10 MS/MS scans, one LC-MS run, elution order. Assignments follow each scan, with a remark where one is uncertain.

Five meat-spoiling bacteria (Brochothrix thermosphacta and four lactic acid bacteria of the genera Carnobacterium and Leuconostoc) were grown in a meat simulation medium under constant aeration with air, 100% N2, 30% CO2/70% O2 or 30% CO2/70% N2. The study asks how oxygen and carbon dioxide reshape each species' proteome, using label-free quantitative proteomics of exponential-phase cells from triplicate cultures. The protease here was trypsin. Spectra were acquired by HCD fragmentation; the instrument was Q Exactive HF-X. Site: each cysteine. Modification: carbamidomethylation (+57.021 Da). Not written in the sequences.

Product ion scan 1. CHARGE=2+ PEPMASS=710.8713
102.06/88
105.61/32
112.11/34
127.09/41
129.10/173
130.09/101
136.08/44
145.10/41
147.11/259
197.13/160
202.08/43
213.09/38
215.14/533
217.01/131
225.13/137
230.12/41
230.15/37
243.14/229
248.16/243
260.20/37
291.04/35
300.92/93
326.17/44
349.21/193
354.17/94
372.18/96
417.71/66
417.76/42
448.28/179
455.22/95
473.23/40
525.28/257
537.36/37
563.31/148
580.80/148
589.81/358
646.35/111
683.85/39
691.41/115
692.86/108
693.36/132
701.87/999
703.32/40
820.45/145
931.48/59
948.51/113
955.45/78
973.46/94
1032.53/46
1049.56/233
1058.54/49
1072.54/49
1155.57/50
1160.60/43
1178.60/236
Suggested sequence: EIETQEKDVTTK
Certainty: near certain
Mods: none
Species: Carnobacterium maltaromaticum
Fragment matches: a1 = 102.06, y1-H2O = 129.10, y1-NH3 = 130.09, y1 = 147.11, a2 = 215.14, b2-H2O = 225.13, int TQ = 230.12, y2-H2O = 230.15, b2 = 243.14, y2 = 248.16, y3 = 349.21, b3-H2O = 354.17, b3 = 372.18, y4 = 448.28, b4-H2O = 455.22, b4 = 473.23, y9++ = 525.28, y5 = 563.31, y10-H2O++ = 580.80, y10++ = 589.81, y11++ = 646.35, y6 = 691.41, prec-H2O++ = 701.87, y7 = 820.45, y8-NH3 = 931.48, y8 = 948.51, b8-H2O = 955.45, b8 = 973.46, y9-NH3 = 1032.53, y9 = 1049.56, b9 = 1072.54, b10-H2O = 1155.57, y10-H2O = 1160.60, y10 = 1178.60

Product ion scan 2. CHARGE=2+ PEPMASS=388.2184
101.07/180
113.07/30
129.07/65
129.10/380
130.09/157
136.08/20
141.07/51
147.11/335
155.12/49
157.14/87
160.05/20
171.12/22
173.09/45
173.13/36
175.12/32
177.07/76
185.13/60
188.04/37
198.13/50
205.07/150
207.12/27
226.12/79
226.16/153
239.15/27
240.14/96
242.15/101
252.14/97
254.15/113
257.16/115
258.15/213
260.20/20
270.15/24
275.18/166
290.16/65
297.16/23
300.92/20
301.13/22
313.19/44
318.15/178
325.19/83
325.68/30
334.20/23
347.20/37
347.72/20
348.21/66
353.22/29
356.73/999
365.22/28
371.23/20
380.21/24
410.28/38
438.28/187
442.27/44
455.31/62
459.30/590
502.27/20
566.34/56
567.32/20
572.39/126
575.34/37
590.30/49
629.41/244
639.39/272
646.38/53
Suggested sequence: AEIDSLK
Certainty: toss-up
Lower-ranked matches: AEIDSIK [toss-up]
Leucine and isoleucine cannot be told apart here.
Fragment matches under the best match: y1-NH3 = 130.09, y1 = 147.11, a2 = 173.09, y2 = 260.20, y5 = 575.34

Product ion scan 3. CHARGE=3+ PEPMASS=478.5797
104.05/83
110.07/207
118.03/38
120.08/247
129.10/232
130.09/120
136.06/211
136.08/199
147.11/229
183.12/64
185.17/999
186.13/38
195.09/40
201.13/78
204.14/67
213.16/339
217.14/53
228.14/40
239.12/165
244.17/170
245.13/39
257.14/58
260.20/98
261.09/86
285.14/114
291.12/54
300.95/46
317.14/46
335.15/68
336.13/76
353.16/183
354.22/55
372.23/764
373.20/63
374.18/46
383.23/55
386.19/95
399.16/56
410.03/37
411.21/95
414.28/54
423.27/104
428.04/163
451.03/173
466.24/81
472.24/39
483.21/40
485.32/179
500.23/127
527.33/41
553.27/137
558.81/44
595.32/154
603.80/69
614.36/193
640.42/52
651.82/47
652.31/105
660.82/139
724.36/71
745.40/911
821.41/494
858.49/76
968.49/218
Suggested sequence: INTHFPEGDYLK
Certainty: near certain
Mods: none
Species: Carnobacterium maltaromaticum
Fragment matches: imm H = 110.07, imm F = 120.08, y1-H2O = 129.10, y1-NH3 = 130.09, imm Y = 136.08, y1 = 147.11, b2 = 228.14, y2 = 260.20, int NTH-H2O = 335.15, int NTH = 353.16, int THF = 386.19, int PEGD = 399.16, y7++ = 411.21, y3 = 423.27, b4 = 466.24, int NTHF = 500.23, y9++ = 553.27, y5 = 595.32, y10++ = 603.80, y11-H2O++ = 651.82, y11-NH3++ = 652.31, y11++ = 660.82, y6 = 724.36, y7 = 821.41, y8 = 968.49
Likely also present: VIMEIPAGK [z=2] - y2 = 204.14, b2 = 213.16, y4 = 372.23, y5 = 485.32, y6 = 614.36, y7 = 745.40, y8 = 858.49

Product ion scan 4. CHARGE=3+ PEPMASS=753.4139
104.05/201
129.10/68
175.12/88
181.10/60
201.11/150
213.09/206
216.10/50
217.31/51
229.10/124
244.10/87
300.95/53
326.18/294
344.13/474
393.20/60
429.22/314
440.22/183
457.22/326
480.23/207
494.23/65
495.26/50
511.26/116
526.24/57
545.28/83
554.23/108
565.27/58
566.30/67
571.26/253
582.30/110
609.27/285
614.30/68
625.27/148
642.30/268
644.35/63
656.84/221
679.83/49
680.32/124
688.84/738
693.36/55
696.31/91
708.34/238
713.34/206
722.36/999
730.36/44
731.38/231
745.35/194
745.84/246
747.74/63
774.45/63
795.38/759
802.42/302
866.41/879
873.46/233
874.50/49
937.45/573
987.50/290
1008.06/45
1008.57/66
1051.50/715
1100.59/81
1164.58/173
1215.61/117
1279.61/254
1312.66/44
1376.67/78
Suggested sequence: NETAAIKEDGDKIVVESALQK
Certainty: toss-up
Fragment matches: y1-H2O = 129.10, a2 = 216.10, b2 = 244.10, b8++ = 429.22, b6-H2O = 582.30, b13++ = 693.36, prec-NH3+++ = 747.74, y7 = 774.45, y19++ = 1008.06, y19++ isotope = 1008.57

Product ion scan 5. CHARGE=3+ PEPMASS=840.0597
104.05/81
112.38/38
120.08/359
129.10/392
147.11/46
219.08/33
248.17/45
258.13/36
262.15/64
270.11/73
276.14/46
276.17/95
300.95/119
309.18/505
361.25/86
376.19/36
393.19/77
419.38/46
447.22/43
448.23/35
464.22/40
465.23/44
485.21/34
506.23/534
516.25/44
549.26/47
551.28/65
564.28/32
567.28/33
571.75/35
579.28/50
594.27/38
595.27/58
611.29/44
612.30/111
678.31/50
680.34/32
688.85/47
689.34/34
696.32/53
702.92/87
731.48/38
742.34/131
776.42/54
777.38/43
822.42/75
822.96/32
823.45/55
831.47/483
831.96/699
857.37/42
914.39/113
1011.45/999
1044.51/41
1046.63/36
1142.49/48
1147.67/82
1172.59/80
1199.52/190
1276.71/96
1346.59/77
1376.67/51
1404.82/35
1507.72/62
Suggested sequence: FKPNSGELGNGAFGMPGDYTSESR
Certainty: near certain
Mods: none
Species: Carnobacterium maltaromaticum
Fragment matches: imm M = 104.05, imm F = 120.08, y2 = 262.15, int PGD = 270.11, int GAF = 276.14, b2 = 276.17, int PNSGE = 485.21, y9++ = 506.23, b11++ = 551.28, y10++ = 571.75, y5 = 579.28, b14++ = 688.85, y6 = 742.34, y7 = 857.37, y8 = 914.39, y9 = 1011.45, y10 = 1142.49, b12 = 1172.59, y11 = 1199.52, y12 = 1346.59, b14 = 1376.67, b15 = 1507.72

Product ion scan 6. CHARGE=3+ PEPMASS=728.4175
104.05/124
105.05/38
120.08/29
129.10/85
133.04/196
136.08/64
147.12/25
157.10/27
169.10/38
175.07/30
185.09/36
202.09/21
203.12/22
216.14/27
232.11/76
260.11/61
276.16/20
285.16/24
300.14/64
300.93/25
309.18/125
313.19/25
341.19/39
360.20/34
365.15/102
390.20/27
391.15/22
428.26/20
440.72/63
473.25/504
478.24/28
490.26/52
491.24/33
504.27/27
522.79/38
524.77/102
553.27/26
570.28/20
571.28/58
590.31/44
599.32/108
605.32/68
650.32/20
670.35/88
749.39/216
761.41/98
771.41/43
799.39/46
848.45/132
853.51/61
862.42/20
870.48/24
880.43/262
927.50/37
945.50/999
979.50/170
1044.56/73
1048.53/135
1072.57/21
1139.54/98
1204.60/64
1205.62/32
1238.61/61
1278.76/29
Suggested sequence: NSYIPTTKPIVVVTAPGPGSGK
Certainty: very likely
Mods: none
Species: Carnobacterium maltaromaticum
Fragment matches: y1-H2O = 129.10, imm Y = 136.08, y1 = 147.12, b2 = 202.09, b3 = 365.15, b4 = 478.24, y7 = 599.32, y9 = 771.41, y18++ = 853.51, y10 = 870.48, y14 = 1278.76
Likely also present: SSSKPYVMVCVPSGVTEVEK [z=3] - b2 = 175.07, y2 = 276.16, b4 = 390.20, y4 = 504.27, y5 = 605.32, b7 = 749.39, y7 = 761.41, y8 = 848.45, b8 = 880.43, y9 = 945.50, b9 = 979.50, y10 = 1044.56, b10 = 1139.54, y11 = 1204.60, b11 = 1238.61

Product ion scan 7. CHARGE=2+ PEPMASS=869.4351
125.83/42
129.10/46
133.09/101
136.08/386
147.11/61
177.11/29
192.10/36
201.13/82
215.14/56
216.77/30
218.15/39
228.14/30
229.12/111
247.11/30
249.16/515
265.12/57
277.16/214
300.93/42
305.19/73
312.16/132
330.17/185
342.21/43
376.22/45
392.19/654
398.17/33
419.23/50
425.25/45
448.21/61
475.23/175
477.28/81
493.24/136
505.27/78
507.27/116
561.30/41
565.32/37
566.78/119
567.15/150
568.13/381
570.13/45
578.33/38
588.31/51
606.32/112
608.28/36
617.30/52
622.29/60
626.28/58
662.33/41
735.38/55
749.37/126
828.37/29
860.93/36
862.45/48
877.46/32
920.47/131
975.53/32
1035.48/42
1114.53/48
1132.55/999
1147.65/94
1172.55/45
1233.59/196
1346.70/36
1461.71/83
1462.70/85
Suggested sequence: YIDLTPDGQLDMASAK
Certainty: near certain
Mods: none
Species: Carnobacterium maltaromaticum
Fragment matches: y1-H2O = 129.10, imm Y = 136.08, y1 = 147.11, y2-NH3 = 201.13, int LT = 215.14, y2 = 218.15, int ID = 229.12, a2 = 249.16, b2 = 277.16, y3 = 305.19, int DLT-H2O = 312.16, int DLT = 330.17, int IDL = 342.21, y4 = 376.22, b3 = 392.19, int PDGQ = 398.17, a4 = 477.28, b4 = 505.27, y5 = 507.27, y11++ = 566.78, a5 = 578.33, b5-H2O = 588.31, b5 = 606.32, y12++ = 617.30, y6 = 622.29, int PDGQLD = 626.28, y7 = 735.38, prec-NH3++ = 860.93, y9 = 920.47, y10 = 1035.48, y11-H2O = 1114.53, y11 = 1132.55, y12 = 1233.59, y14 = 1461.71

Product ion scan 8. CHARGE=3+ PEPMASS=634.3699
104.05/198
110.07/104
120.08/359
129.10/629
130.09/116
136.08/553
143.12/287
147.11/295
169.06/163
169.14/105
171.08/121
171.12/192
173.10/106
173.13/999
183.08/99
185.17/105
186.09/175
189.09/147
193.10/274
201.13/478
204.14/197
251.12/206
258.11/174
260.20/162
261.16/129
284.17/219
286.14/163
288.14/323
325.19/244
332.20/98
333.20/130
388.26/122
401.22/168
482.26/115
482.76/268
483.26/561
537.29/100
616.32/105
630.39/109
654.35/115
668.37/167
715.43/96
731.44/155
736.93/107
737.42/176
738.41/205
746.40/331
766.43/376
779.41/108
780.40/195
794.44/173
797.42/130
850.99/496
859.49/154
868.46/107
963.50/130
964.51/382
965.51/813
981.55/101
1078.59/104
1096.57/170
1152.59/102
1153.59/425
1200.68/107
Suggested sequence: KAGIPVKEEAFTLEQLK
Certainty: very likely
Mods: none
Species: Carnobacterium divergens
Fragment matches: imm F = 120.08, y1-H2O = 129.10, y1-NH3 = 130.09, y1 = 147.11, y2 = 260.20, y3 = 388.26, y5 = 630.39, y11++ = 668.37, y6 = 731.44, y13++ = 766.43, y9 = 1078.59

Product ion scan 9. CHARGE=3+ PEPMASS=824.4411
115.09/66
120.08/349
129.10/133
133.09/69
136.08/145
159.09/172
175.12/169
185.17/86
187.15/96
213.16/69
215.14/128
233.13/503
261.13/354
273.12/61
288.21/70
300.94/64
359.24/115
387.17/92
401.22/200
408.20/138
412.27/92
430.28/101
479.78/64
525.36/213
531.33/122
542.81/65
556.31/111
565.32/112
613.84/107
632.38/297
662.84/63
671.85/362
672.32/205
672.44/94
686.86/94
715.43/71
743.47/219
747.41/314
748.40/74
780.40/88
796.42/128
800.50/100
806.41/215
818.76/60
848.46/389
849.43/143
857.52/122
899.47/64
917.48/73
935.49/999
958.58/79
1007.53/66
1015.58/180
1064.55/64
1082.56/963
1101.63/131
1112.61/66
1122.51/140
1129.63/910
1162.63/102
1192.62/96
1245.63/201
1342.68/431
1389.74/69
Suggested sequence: GRVVIFAGGTGNPYFSTDTTAALR
Certainty: near certain
Mods: none
Fragment matches: imm F = 120.08, imm Y = 136.08, y1 = 175.12, int VI-CO = 185.17, int VI = 213.16, int PY-CO = 233.13, int PY = 261.13, int TGN = 273.12, y2 = 288.21, y3 = 359.24, int PYF = 408.20, b4 = 412.27, y4 = 430.28, b10++ = 479.78, b5 = 525.36, y5 = 531.33, b12-H2O++ = 556.31, b12++ = 565.32, b13++ = 613.84, y6 = 632.38, y12-H2O++ = 662.84, y12++ = 671.85, b14-NH3++ = 686.86, b7 = 743.47, y7 = 747.41, b8 = 800.50, prec-NH3+++ = 818.76, y8 = 848.46, b9 = 857.52, y9-H2O = 917.48, y9 = 935.49, b11 = 1015.58, y10-H2O = 1064.55, y10 = 1082.56, a12 = 1101.63, b12-NH3 = 1112.61, b12 = 1129.63, y11 = 1245.63, y12 = 1342.68, b14 = 1389.74

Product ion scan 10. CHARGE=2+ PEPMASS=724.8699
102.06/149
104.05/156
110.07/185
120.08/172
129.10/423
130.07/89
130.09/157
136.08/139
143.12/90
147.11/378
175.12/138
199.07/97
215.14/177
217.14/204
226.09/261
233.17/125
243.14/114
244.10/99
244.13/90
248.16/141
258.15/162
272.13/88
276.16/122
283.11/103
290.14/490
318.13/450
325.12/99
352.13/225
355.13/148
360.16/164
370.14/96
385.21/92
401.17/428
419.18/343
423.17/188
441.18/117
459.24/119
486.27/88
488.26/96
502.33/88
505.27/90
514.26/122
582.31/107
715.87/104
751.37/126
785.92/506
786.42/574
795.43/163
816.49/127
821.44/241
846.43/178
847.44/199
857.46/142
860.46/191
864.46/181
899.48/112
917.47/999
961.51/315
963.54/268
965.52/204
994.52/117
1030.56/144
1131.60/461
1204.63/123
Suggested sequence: MWTLPSDISEAAK
Certainty: very likely
Mods: none
Species: Carnobacterium maltaromaticum
Fragment matches: imm E = 102.06, imm M = 104.05, y1-H2O = 129.10, y1-NH3 = 130.09, y1 = 147.11, int EAA = 272.13, a2 = 290.14, b2 = 318.13, b3-H2O = 401.17, b3 = 419.18, y9++ = 459.24, y5 = 505.27, b4-H2O = 514.26, y9 = 917.47, y10 = 1030.56, y11 = 1131.60